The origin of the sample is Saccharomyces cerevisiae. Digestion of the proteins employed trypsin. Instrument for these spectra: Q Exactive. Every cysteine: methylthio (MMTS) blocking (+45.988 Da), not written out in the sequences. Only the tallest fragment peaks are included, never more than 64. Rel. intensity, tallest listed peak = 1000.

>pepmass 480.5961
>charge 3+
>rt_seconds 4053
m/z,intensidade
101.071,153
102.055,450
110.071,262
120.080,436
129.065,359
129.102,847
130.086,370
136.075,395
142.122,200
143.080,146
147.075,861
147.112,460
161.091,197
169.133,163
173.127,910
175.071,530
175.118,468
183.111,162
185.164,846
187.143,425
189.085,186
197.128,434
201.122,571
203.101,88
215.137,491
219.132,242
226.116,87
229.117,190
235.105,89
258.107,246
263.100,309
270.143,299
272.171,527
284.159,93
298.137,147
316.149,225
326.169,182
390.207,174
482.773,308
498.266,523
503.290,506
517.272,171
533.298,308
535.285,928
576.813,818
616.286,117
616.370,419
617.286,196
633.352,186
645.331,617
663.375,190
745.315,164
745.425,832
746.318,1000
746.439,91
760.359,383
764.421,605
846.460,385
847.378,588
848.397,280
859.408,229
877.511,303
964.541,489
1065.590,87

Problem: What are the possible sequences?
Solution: SSLSTSLTKPYGAK (high)

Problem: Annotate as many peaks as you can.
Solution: 129.102 (y1-H2O), 130.086 (y1-NH3), 136.075 (imm Y), 147.075 (a2), 147.112 (y1), 175.071 (b2), 201.122 (y2-NH3), 270.143 (b3-H2O), 482.773 (y9²⁺), 533.298 (y10²⁺), 535.285 (y5), 576.813 (y11²⁺), 633.352 (y12²⁺), 663.375 (y6), 764.421 (y7), 877.511 (y8), 964.541 (y9), 1065.590 (y10)
Apparently also in the isolation window: ISDFPEPR (2+), giving 175.118 (y1), 272.171 (y2), 316.149 (b3), 498.266 (y4), 645.331 (y5), 760.359 (y6)